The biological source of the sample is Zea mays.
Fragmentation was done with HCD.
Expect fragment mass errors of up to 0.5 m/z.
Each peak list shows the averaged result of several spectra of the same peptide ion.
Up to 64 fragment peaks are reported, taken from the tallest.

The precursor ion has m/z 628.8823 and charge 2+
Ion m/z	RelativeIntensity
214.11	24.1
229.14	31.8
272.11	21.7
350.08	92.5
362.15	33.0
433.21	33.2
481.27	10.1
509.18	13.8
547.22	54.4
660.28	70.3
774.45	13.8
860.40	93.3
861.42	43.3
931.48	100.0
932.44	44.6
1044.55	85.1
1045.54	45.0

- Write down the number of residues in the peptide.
  12 residues.

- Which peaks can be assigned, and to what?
  y3 at 362.15, y4 at 433.21, y5 at 547.22, y6 at 660.28, y8 at 860.40, y8 M+1 at 861.42, y9 at 931.48, y9 M+1 at 932.44, y10 at 1044.55, y10 M+1 at 1045.54

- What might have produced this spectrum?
  VLLASILNATNK
Reliability: 0.99

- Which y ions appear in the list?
  y3, y4, y5, y6, y8, y9 and y10.